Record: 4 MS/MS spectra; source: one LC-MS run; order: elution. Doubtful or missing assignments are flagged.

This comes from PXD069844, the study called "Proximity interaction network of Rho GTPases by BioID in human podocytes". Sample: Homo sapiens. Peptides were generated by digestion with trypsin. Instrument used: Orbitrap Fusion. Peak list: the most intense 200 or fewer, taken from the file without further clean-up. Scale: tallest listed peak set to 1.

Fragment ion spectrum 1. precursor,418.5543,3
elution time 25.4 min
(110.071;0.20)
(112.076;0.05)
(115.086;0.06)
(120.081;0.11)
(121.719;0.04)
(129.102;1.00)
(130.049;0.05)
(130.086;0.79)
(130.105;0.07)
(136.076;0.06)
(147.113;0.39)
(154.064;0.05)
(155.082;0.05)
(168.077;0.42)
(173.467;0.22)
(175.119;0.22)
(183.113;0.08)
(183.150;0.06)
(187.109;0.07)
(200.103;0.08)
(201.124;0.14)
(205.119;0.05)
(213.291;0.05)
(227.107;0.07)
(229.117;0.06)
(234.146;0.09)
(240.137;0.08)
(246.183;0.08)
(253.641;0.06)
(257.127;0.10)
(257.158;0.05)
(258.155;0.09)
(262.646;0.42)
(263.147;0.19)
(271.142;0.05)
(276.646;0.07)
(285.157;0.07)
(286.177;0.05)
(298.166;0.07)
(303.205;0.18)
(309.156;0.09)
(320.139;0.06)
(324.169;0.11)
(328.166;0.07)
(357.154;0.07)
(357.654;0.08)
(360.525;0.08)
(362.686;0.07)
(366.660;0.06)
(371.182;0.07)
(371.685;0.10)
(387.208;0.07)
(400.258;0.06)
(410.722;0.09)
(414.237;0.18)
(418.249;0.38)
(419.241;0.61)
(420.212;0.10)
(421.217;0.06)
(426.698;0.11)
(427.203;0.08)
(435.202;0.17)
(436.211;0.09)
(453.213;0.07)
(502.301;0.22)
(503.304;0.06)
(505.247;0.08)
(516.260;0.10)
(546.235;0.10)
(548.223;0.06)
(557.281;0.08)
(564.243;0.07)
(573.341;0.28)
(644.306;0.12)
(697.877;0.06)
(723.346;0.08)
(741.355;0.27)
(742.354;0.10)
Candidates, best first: {"HK(+58.01)EVEAAQGVK": "more likely than not"}
Annotated peaks: 147.113 -> y1, 246.183 -> y2, 303.205 -> y3, 502.301 -> y5, 573.341 -> y6, 324.169 -> b2, 453.213 -> b3, 227.107 -> b3++, 276.646 -> b4++, 129.102 -> y1-H2O, 130.086 -> y1-NH3, 286.177 -> y3-NH3, 414.237 -> y4-NH3, 435.202 -> b3-H2O, 257.127 -> internal-AQG, 271.142 -> internal-AAQ, 285.157 -> internal-QGV, 328.166 -> internal-AAQG, 110.071 -> imm(H), 130.105 -> y1-H2O isotope, 503.304 -> y5 isotope

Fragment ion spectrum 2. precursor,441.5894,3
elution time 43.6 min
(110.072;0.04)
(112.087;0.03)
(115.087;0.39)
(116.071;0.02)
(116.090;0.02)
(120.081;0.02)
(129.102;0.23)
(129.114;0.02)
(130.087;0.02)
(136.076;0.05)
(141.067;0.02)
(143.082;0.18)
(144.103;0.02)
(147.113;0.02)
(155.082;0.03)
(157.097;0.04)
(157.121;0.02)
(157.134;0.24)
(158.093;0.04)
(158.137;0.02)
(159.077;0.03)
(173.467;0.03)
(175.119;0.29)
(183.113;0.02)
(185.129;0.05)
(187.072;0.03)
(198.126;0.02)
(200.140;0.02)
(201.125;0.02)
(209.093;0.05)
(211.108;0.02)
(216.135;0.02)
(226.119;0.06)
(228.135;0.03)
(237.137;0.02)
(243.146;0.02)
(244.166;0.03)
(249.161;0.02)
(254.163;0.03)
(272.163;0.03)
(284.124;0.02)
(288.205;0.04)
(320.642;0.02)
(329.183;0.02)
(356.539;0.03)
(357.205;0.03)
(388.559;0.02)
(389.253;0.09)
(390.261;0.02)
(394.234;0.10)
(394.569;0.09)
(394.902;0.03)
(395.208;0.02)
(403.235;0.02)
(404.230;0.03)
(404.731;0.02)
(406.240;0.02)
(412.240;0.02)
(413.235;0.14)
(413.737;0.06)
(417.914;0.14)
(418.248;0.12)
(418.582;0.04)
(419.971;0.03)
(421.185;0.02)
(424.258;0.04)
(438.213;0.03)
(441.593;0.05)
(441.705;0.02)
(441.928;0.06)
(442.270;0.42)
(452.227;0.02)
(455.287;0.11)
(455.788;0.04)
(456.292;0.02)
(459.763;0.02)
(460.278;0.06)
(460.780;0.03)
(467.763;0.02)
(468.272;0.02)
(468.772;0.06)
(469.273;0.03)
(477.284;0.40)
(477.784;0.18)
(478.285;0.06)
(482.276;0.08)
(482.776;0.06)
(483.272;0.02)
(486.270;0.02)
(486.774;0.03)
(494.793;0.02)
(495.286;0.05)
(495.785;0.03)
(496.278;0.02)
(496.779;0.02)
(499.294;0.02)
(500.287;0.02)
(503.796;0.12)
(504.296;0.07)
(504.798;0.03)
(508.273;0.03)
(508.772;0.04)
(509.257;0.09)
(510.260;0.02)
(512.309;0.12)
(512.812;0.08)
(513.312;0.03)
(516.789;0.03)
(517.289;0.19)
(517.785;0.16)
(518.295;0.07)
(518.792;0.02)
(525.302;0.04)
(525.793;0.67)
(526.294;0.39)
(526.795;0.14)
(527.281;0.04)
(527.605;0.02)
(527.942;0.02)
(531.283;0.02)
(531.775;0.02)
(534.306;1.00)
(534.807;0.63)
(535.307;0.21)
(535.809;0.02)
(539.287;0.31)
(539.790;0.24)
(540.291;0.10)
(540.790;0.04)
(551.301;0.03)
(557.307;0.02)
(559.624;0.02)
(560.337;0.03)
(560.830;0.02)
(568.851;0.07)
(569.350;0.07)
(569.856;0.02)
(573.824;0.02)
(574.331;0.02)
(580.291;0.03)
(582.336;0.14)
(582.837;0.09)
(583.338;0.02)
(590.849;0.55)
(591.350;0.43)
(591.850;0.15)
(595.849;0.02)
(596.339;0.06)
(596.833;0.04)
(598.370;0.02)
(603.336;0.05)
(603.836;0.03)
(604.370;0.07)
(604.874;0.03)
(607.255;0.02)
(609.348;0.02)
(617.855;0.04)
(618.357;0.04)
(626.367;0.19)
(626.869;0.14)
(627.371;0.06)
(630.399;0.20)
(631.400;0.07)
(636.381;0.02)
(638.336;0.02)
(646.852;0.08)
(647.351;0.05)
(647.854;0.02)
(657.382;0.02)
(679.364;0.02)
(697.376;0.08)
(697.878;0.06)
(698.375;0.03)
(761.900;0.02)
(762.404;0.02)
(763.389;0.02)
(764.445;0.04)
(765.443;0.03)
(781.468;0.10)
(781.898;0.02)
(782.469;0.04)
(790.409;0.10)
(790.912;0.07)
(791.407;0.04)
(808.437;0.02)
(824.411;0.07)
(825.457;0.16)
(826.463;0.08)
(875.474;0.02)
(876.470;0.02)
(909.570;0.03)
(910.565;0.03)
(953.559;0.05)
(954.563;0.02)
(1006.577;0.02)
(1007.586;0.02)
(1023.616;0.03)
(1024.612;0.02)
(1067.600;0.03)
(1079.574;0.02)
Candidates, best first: none found

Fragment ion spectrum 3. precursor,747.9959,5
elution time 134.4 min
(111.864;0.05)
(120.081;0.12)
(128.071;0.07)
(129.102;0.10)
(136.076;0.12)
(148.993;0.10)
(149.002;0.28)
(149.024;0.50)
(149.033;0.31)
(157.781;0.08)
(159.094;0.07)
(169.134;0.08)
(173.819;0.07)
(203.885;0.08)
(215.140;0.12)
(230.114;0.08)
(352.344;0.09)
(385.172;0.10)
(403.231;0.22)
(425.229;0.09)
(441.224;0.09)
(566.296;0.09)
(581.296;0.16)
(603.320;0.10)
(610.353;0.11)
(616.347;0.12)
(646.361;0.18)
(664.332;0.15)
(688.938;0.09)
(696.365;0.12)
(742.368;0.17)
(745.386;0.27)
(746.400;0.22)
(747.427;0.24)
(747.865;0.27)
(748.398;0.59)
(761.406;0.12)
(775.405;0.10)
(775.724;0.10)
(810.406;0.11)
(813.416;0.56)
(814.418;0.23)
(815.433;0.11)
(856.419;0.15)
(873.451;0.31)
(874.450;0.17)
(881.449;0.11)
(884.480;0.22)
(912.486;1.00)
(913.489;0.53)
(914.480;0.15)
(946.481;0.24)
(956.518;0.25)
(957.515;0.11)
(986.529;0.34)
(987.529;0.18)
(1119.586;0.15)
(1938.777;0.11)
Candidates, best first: {"VVEREEAVPEASPVTQAGASVITVETVIQENVGAQK as its M+1 isotope": "about even"}
Annotated peaks: 403.231 -> y4, 616.347 -> y6, 745.386 -> y7, 873.451 -> y8, 986.529 -> y9, 742.368 -> b6, 813.416 -> b7, 912.486 -> b8, 129.102 -> y1-H2O, 856.419 -> y8-NH3, 385.172 -> internal-PEAS, 581.296 -> internal-PEASPV, 814.418 -> b7 isotope, 874.450 -> y8 isotope, 913.489 -> b8 isotope, 987.529 -> y9 isotope

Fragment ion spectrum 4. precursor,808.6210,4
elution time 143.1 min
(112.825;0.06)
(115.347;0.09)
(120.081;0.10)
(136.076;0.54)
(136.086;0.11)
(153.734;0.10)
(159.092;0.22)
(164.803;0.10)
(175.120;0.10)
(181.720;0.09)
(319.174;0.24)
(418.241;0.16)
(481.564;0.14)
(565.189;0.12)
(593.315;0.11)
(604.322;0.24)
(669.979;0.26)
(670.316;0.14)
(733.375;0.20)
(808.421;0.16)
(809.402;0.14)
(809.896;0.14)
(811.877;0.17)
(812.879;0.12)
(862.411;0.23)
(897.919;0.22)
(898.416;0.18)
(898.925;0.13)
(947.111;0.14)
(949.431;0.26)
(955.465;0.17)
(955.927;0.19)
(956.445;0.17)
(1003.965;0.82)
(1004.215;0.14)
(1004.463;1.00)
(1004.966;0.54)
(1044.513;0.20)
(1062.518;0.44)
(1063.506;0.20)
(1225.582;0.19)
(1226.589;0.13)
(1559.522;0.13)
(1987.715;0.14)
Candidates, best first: {"KSDLFQDDLYPDTAGPEAALEAEEWVSGR, carrying a sodium ion in place of a proton (+21.982 Da) at an undetermined site": "about even"}
Annotated peaks: 175.120 -> y1, 319.174 -> y3, 418.241 -> y4, 604.322 -> y5, 733.375 -> y6, 862.411 -> y7, 811.877 -> y15++, 897.919 -> y17++, 1003.965 -> y19++, 949.431 -> b8, 1062.518 -> b9, 1225.582 -> b10, 1044.513 -> b9-H2O, 120.081 -> imm(F), 136.076 -> imm(Y), 159.092 -> imm(W), 898.416 -> y17++ isotope, 898.925 -> y17++ 2nd isotope, 1004.463 -> y19++ isotope, 1004.966 -> y19++ 2nd isotope, 1226.589 -> b10 isotope